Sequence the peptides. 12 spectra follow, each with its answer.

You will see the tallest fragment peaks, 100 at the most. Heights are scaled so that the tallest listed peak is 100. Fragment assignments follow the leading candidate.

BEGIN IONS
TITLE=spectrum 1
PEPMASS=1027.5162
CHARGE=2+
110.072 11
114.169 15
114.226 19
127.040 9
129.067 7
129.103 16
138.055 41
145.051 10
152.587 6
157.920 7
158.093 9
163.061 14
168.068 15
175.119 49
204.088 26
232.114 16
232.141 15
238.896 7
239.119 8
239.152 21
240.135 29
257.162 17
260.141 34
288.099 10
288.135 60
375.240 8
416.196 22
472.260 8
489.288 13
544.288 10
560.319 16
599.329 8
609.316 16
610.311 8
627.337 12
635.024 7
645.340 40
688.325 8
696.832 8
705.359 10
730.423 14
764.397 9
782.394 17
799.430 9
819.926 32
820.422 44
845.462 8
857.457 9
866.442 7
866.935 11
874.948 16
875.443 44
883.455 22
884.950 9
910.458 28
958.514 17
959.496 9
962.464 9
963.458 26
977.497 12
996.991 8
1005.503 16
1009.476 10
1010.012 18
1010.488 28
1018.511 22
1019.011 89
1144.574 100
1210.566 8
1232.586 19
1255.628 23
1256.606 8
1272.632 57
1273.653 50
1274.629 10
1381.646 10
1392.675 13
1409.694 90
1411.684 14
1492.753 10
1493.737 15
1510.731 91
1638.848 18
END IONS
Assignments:
- y1, 175.119
- y3, 375.240
- y4, 489.288
- y5, 560.319
- y7, 730.423
- y9, 958.514
- y11, 1144.574
- y12, 1272.632
- y13, 1409.694
- y13^2, 705.359
- y14, 1510.731
- y15, 1638.848
- y15^2, 819.926
- b2, 288.135
- b3, 416.196
- b4, 544.288
- b5, 645.340
- b6, 782.394
- b7, 910.458
- b10, 1210.566
- b12, 1381.646
- y1-17, 158.093
- y4-17, 472.260
- y12-17, 1255.628
- y13-17, 1392.675
- y13-17^2, 696.832
- y14-18, 1492.753
- y14-17, 1493.737
- y16-18^2, 874.948
- y16-17^2, 875.443
- b5-18, 627.337
- b6-18, 764.397
- a2, 260.141
- precursor-18^2, 1018.511
- precursor-17^2, 1019.011
- internal-QK, 257.162
- Imm-H, 110.072
- y15^2+i, 820.422
Peptide candidates: {"TWQKTHQGENNGLANSIR": 0.99}
PTMs: none
Chemical formula: C86H136N30O29
Precursor error: +4.3 ppm
From protein: Laminin subunit alpha-3 (LAMA3, Q16787)
Location: 2008-2025
Observed mass: 2053.018 Da
Order not fixed by the main ion series: T1-W2, G8-E9, S16-I17

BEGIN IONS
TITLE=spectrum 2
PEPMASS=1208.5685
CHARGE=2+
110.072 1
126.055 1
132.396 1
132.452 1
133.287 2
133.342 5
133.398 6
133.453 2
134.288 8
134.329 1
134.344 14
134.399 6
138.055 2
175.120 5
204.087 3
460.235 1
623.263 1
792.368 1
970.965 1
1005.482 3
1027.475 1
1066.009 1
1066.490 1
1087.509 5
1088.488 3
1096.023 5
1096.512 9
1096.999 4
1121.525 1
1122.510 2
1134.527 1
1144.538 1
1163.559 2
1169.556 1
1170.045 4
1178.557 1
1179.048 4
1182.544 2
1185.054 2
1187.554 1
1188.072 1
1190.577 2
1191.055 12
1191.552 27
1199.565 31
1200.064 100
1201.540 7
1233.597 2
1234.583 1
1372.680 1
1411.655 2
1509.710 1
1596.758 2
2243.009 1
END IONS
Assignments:
- y1, 175.120
- y4, 460.235
- y8, 792.368
- y10, 1005.482
- y11, 1134.527
- y12, 1233.597
- y18^2, 1027.475
- y19^2, 1096.023
- y20^2, 1144.538
- b11, 1411.655
- b20^2, 1121.525
- y13-17, 1372.680
- y14-17, 1509.710
- y15-17, 1596.758
- y19-17^2, 1087.509
- b5-17, 623.263
- precursor-18^2, 1199.565
- precursor-17^2, 1200.064
- Imm-H, 110.072
Peptide candidates: {"QPHNYYSHRVENVASSSGPMR": 0.90}
PTMs: none
Chemical formula: C102H154N34O33S
Precursor error: +3.6 ppm
From protein: Laminin subunit beta-3 (LAMB3, Q13751)
Location: 73-93
Observed mass: 2415.122 Da
Order not fixed by the main ion series: N4-R9, N12-V13, A14-S17, G18-M20

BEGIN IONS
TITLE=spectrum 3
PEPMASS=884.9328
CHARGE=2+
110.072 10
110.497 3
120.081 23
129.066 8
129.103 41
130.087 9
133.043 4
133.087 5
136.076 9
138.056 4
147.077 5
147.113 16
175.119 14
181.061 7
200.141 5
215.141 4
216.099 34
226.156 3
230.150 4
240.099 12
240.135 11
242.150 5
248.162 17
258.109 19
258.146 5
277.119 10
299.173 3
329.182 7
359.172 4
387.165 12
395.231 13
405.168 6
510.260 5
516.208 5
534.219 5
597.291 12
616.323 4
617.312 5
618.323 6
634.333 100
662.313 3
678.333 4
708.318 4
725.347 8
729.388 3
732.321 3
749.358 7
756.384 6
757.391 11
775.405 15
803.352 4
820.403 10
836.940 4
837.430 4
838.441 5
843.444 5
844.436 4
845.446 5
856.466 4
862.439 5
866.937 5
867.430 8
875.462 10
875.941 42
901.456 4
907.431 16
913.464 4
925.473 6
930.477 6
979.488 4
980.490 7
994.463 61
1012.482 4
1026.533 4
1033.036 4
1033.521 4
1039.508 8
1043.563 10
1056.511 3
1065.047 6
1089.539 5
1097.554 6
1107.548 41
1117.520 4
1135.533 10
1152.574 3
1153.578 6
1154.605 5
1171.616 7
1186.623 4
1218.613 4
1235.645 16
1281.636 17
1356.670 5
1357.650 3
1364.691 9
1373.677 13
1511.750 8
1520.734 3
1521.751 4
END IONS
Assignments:
- y1, 175.119
- y6, 634.333
- y7, 749.358
- y8, 820.403
- y9, 907.431
- y10, 994.463
- y11, 1107.548
- y12, 1235.645
- y12^2, 618.323
- y13, 1364.691
- y14, 1511.750
- y14^2, 756.384
- b2, 258.109
- b4, 534.219
- b5, 662.313
- b6, 775.405
- b7, 862.439
- b10, 1135.533
- y6-18, 616.323
- y6-17, 617.312
- y7-17, 732.321
- y11-18, 1089.539
- y12-17, 1218.613
- b2-18, 240.099
- b3-18, 387.165
- b4-18, 516.208
- b6-18, 757.391
- b7-18, 844.436
- b10-18, 1117.520
- precursor-18^2, 875.941
- internal-GA, 129.066
- internal-SGA, 216.099
- internal-EK-28, 230.150
- internal-EK-18, 240.135
- internal-EK, 258.146
- internal-FE, 277.119
- Imm-F, 120.081
Peptide candidates: {"EQFEKISSADPSGAFR": 0.99}
PTMs: none
Chemical formula: C77H117N21O27
Precursor error: +4.7 ppm
From protein: Laminin subunit beta-3 (LAMB3, Q13751)
Location: 701-716
Observed mass: 1767.851 Da
Order not fixed by the main ion series: E1-Q2, P11-F15

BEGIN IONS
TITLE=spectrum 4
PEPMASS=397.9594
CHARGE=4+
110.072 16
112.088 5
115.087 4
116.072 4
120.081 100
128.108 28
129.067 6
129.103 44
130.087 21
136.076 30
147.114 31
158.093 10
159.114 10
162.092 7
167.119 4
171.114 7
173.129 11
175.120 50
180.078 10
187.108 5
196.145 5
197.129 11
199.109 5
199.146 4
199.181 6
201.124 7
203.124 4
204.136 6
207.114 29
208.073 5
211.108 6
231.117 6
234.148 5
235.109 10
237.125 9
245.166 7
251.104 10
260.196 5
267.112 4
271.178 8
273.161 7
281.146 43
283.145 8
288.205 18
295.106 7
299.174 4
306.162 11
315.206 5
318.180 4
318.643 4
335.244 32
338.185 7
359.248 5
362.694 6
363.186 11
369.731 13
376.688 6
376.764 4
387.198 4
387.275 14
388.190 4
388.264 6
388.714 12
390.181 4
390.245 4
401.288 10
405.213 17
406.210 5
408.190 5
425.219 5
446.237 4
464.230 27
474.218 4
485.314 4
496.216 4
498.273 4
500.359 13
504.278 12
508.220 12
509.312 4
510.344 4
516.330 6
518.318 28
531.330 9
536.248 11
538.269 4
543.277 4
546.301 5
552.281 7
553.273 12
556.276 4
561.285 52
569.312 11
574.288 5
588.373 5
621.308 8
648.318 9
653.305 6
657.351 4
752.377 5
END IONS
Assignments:
- y1, 147.114
- y2, 204.136
- y3, 318.180
- y4, 405.213
- y5, 504.278
- b6, 653.305
- b7, 752.377
- b7^2, 376.688
- b10^2, 543.277
- y1-18, 129.103
- y1-17, 130.087
- y2-17, 187.108
- y4-18, 387.198
- y4-17, 388.190
- b3-18, 363.186
- b5-17, 508.220
- b6-17^2, 318.643
- Imm-H, 110.072
- Imm-F, 120.081
Peptide candidates: {"KDHSGQVFSVVSNGK": 0.99}
PTMs: none
Chemical formula: C68H109N21O23
Precursor error: +5.0 ppm
From protein: Thrombospondin-1 (THBS1, P07996)
Location: 110-124
Observed mass: 1587.808 Da
Order not fixed by the main ion series: K1-Q6, F8-V10

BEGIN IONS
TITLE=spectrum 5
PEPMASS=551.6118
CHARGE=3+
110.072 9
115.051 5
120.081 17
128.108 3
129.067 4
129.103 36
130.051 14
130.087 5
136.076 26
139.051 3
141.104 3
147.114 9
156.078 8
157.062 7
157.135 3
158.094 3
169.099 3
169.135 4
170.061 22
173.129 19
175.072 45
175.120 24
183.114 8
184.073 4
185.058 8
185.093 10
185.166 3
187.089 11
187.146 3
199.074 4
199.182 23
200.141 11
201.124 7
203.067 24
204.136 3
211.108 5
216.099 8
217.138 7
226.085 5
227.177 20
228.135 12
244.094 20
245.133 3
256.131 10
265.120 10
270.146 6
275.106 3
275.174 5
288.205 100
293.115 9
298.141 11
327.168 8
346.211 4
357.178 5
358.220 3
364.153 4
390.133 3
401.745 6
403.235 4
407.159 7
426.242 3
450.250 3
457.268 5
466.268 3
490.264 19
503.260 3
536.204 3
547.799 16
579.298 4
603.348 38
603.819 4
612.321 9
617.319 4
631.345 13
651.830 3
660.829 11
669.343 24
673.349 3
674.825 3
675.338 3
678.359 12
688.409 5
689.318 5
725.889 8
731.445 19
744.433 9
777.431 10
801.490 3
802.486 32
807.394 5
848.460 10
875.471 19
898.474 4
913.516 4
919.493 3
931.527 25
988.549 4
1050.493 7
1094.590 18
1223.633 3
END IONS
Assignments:
- y1, 175.120
- y2, 288.205
- y3, 403.235
- y4, 490.264
- y5, 603.348
- y6, 731.445
- y7, 802.486
- y7^2, 401.745
- y8, 931.527
- y8^2, 466.268
- y9, 1094.590
- y9^2, 547.799
- y10, 1223.633
- y10^2, 612.321
- y11^2, 669.343
- y12^2, 725.889
- b2, 203.067
- y1-17, 158.094
- y8-18, 913.516
- y11-17^2, 660.829
- b2-18, 185.058
- b3-18, 298.141
- a2, 175.072
- internal-SL-28, 173.129
- internal-SL-18, 183.114
- internal-AK, 200.141
- internal-SL, 201.124
- internal-NE-28, 216.099
- internal-NE-18, 226.085
- internal-LN, 228.135
- internal-NE, 244.094
- internal-EY-28, 265.120
- internal-EY-18, 275.106
- internal-EY, 293.115
- internal-LNE, 357.178
- internal-YEA, 364.153
- internal-NEY, 407.159
- internal-NEYE, 536.204
- Imm-Y, 136.076
Peptide candidates: {"DSLNEYEAKLSDLR": 0.99}
PTMs: none
Chemical formula: C70H113N19O27
Precursor error: +5.0 ppm
From protein: Laminin subunit alpha-3 (LAMA3, Q16787)
Location: 2026-2039
Observed mass: 1651.814 Da
Order not fixed by the main ion series: D1-S2

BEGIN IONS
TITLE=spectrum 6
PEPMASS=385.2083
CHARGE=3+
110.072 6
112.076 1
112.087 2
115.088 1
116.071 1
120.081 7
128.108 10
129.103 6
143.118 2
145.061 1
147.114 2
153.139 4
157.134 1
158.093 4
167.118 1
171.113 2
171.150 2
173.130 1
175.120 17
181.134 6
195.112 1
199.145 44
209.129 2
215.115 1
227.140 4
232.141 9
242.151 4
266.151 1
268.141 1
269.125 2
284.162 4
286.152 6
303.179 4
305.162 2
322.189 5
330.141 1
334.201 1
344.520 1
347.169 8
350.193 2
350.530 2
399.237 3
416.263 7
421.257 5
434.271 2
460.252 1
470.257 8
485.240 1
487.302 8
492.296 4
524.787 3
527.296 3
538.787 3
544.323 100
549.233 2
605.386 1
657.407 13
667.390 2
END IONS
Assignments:
- y1, 175.120
- y2, 322.189
- y3, 421.257
- y4, 492.296
- b2, 145.061
- b5, 549.233
- y1-17, 158.093
- y2-17, 305.162
- y9-18^2, 524.787
- b5-64, 485.240
- Imm-R-17, 112.087
- Imm-F, 120.081
Peptide candidates: {"SGM[Oxidation]KELAVFR": 0.90}
PTMs: oxidation on M3
Chemical formula: C50H84N14O15S
Precursor error: +6.0 ppm
From protein: Insulin-like growth factor-binding protein 2 (IGFBP2, P18065)
Location: 183-192
Observed mass: 1152.603 Da
Order not fixed by the main ion series: S1-G2, M3-E5

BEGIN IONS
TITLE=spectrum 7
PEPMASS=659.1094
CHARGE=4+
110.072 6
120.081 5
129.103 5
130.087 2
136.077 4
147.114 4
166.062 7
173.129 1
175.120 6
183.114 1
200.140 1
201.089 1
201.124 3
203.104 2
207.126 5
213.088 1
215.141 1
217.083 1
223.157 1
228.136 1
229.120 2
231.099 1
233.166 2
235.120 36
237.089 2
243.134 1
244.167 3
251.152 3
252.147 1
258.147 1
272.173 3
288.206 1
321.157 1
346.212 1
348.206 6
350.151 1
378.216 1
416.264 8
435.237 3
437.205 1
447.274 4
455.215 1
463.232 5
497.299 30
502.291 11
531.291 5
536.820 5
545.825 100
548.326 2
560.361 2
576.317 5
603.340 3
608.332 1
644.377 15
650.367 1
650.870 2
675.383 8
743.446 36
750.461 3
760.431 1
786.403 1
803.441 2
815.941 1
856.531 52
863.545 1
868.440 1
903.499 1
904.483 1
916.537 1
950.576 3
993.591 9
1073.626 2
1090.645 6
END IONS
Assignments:
- y1, 147.114
- y3, 346.212
- y6, 675.383
- y7, 803.441
- y8, 904.483
- b6, 760.431
- b14^2, 815.941
- y1-18, 129.103
- y1-17, 130.087
- y2-17, 258.147
- y7-17, 786.403
- a2, 233.166
- Imm-F, 120.081
Peptide candidates: {"LFEKLESEKLNVAEVTQSEIAQK": 0.90}
PTMs: none
Chemical formula: C116H193N29O40
Precursor error: +4.8 ppm
From protein: Alpha-parvin (PARVA, Q9NVD7)
Location: 132-154
Observed mass: 2632.408 Da
Order not fixed by the main ion series: L1-E6, S7-E14, S18-I20, A21-Q22

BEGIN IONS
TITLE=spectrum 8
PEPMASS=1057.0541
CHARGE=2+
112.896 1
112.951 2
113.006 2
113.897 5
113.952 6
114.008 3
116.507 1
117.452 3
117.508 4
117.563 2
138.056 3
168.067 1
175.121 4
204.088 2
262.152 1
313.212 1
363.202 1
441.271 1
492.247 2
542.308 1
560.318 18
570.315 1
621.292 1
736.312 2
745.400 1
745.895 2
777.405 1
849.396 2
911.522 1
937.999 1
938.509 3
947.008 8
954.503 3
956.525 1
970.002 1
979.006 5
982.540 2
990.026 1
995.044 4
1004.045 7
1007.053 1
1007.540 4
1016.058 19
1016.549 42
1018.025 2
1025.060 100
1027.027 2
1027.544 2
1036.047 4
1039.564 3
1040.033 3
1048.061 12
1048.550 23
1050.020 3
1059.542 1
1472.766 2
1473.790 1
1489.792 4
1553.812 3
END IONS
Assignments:
- y1, 175.121
- y5, 560.318
- y9, 956.525
- y17^2, 979.006
- b2, 313.212
- b3, 441.271
- b4, 570.315
- b13^2, 777.405
- b17^2, 970.002
- y5-18, 542.308
- y9-18, 938.509
- y10-64, 1039.564
- y17-64^2, 947.008
- b13-64, 1489.792
- precursor-64^2, 1025.060
- precursor-18^2, 1048.061
- precursor-17^2, 1048.550
Peptide candidates: {"RRQEQIQAM[Oxidation]PLADSQAVR": 0.90}
PTMs: oxidation on M9
Chemical formula: C86H149N31O29S
Precursor error: +3.7 ppm
From protein: Plectin (PLEC, Q15149)
Location: 1365-1382
Observed mass: 2112.094 Da
Order not fixed by the main ion series: Q5-M9, P10-D13, S14-V17

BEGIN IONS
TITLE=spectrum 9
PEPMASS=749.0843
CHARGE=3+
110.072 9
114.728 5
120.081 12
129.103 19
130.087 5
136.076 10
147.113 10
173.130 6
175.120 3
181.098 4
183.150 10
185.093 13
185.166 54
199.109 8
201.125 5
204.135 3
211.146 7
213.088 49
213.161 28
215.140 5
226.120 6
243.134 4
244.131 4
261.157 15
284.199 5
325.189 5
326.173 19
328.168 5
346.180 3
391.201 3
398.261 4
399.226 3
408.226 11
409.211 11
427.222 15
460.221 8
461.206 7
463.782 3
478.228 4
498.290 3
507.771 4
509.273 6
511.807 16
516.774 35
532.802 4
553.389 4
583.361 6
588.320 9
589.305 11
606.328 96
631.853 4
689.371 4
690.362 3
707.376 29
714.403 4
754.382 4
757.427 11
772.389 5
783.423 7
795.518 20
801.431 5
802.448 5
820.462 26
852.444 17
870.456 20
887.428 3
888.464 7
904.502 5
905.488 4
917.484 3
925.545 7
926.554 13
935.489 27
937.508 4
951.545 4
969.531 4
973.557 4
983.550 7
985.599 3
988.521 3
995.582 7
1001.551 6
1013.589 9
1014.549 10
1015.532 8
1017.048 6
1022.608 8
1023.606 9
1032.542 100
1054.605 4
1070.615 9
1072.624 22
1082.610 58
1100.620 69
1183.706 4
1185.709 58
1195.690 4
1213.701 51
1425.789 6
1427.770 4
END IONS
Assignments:
- y1, 147.113
- y2, 261.157
- y3, 408.226
- y4, 509.273
- y5, 606.328
- y6, 707.376
- y7, 820.462
- y8, 935.489
- y9, 1032.542
- y9^2, 516.774
- y18^2, 1017.048
- b2, 213.161
- b3, 284.199
- b5, 553.389
- b7, 795.518
- b7^2, 398.261
- b8, 926.554
- b8^2, 463.782
- b9, 1013.589
- b10, 1100.620
- b11, 1213.701
- b13, 1425.789
- y1-18, 129.103
- y1-17, 130.087
- y2-17, 244.131
- y3-17, 391.201
- y5-18, 588.320
- y5-17, 589.305
- y6-18, 689.371
- y7-18, 802.448
- y8-18, 917.484
- y9-18^2, 507.771
- b9-18, 995.582
- b9-18^2, 498.290
- b10-18, 1082.610
- b11-18, 1195.690
- a2, 185.166
- a10, 1072.624
- a11, 1185.709
- internal-SL-28, 173.130
- internal-TP-18, 181.098
- internal-LP-28, 183.150
- internal-PD-28, 185.093
- internal-TP, 199.109
- internal-SL, 201.125
- internal-LP, 211.146
- internal-PD, 213.088
- internal-LT, 215.140
- internal-LE, 243.134
- internal-LPD, 326.173
- internal-PTF-18, 328.168
- internal-PTF, 346.180
- internal-PDLT, 427.222
- internal-PTFN, 460.221
- internal-LEMS, 461.206
- Imm-F, 120.081
Peptide candidates: {"LVALRLEMSSLPDLTPTFNK": 0.99}
PTMs: none
Chemical formula: C101H169N25O30S
Precursor error: +5.5 ppm
From protein: Laminin subunit beta-3 (LAMB3, Q13751)
Location: 767-786
Observed mass: 2244.231 Da
Order not fixed by the main ion series: L1-V2, L4-R5, L6-E7

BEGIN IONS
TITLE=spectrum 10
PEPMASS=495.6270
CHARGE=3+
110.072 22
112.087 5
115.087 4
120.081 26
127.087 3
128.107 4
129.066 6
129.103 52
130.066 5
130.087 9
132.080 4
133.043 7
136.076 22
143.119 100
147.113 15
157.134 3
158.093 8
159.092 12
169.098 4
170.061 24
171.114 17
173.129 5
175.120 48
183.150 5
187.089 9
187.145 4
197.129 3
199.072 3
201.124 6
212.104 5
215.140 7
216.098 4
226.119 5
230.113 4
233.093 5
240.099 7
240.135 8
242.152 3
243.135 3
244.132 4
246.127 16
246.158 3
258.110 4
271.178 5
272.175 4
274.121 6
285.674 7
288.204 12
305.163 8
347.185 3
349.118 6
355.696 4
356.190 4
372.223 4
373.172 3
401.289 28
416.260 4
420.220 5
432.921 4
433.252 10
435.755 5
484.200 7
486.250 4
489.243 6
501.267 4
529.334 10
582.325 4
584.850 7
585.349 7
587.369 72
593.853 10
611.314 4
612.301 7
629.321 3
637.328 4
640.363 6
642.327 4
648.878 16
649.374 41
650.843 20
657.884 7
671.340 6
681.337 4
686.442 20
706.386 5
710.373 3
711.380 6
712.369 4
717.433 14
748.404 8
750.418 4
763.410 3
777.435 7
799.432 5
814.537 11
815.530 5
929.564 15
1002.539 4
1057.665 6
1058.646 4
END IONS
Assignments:
- y1, 175.120
- y2, 288.204
- y3, 401.289
- y4, 587.369
- y5, 686.442
- y6, 814.537
- y7, 929.564
- y8, 1057.665
- y8^2, 529.334
- y9^2, 593.853
- y10^2, 657.884
- b2, 171.114
- b6, 671.340
- b7, 799.432
- y1-17, 158.093
- y4-17^2, 285.674
- y9-18^2, 584.850
- y10-18^2, 648.878
- y10-17^2, 649.374
- a2, 143.119
- a3, 271.178
- internal-QE-28, 230.113
- internal-QE-18, 240.099
- internal-LQ, 242.152
- internal-KD, 244.132
- internal-QE, 258.110
- internal-KDK, 372.223
- internal-EKD, 373.172
- internal-EKDK, 501.267
- Imm-R-17, 112.087
- Imm-W, 159.092
- y9-18^2+i, 585.349
Peptide candidates: {"GLQEKDKVWLLR": 0.99}
PTMs: none
Chemical formula: C68H113N19O18
Precursor error: +5.4 ppm
From protein: Extracellular sulfatase Sulf-2 (SULF2, Q8IWU5)
Location: 688-699
Observed mass: 1483.859 Da
Order not fixed by the main ion series: G1-L2

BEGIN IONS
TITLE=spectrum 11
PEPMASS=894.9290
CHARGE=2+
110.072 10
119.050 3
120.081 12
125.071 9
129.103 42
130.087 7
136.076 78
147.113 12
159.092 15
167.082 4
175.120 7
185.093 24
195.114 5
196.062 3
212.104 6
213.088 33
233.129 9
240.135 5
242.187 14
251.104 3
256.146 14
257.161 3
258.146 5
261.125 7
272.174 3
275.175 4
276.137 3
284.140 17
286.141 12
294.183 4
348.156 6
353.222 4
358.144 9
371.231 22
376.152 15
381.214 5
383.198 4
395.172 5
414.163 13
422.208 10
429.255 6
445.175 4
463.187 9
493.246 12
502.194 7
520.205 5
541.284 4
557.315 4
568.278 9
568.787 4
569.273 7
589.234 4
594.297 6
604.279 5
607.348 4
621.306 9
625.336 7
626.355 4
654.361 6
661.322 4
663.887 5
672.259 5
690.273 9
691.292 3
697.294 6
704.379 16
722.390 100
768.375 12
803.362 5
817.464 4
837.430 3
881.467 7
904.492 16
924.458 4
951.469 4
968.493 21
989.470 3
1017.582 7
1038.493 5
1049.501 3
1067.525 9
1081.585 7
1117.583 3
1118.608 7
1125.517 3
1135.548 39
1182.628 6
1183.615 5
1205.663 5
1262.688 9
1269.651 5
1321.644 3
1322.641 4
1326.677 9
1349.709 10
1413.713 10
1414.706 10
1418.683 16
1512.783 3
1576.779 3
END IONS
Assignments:
- y1, 147.113
- y2, 275.175
- y3, 422.208
- y4, 493.246
- y5, 621.306
- y6, 768.375
- y7, 881.467
- y8, 968.493
- y9, 1081.585
- y9^2, 541.284
- y10, 1182.628
- y11, 1269.651
- y12, 1326.677
- y13, 1413.713
- y14, 1576.779
- y15^2, 837.430
- b2, 213.088
- b3, 376.152
- b4, 463.187
- b5, 520.205
- y1-18, 129.103
- y1-17, 130.087
- y2-18, 257.161
- y2-17, 258.146
- y5-17, 604.279
- y6-64, 704.379
- y7-64, 817.464
- y8-64, 904.492
- y8-17, 951.469
- y9-64, 1017.582
- y11-64, 1205.663
- y12-64, 1262.688
- y13-64, 1349.709
- y14-64, 1512.783
- b3-18, 358.144
- b4-18, 445.175
- b5-18, 502.194
- b6-18, 589.234
- b7-18, 690.273
- b8-18, 803.362
- a2, 185.093
- a3, 348.156
- Imm-F, 120.081
- Imm-Y, 136.076
- y13+i, 1414.706
Peptide candidates: {"DPYSGSTISLFQAM[Oxidation]QK": 0.99}
PTMs: oxidation on M14
Chemical formula: C78H121N19O27S
Precursor error: +1.9 ppm
From protein: Plectin (PLEC, Q15149)
Location: 3575-3590
Observed mass: 1787.843 Da
Order not fixed by the main ion series: none

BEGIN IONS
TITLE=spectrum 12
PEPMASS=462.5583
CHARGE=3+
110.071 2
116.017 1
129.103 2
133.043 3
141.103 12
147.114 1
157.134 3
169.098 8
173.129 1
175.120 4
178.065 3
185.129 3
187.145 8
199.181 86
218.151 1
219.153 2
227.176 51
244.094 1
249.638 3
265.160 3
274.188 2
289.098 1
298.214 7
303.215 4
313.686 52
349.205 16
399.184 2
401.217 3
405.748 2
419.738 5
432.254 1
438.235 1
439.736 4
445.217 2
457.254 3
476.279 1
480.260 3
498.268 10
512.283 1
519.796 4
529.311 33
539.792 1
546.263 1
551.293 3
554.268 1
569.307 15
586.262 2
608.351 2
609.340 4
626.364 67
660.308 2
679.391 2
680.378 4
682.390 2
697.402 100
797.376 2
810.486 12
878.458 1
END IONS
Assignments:
- y1, 175.120
- y5, 546.263
- y6, 660.308
- y7, 797.376
- y7^2, 399.184
- y10^2, 586.262
- y10-64^2, 554.268
- a2, 187.145
- Imm-H, 110.071
Peptide candidates: {"TLM[Oxidation]NLHNNEAGR": 0.90}
PTMs: oxidation on M3
Chemical formula: C55H92N20O20S
Precursor error: +1.0 ppm
From protein: Protein Wnt-7a (WNT7A, O00755)
Location: 178-189
Observed mass: 1384.653 Da
Order not fixed by the main ion series: T1-L2, M3-L5, N8-G11

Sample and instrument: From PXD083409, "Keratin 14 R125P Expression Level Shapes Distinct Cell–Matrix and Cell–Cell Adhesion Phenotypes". The sample analysed here came from Homo sapiens. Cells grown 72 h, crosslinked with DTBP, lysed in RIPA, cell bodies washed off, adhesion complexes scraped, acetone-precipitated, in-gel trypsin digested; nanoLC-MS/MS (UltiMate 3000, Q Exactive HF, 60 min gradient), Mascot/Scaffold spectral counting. Enzyme used for proteolysis: trypsin. What were the spectra measured on? Q Exactive HF.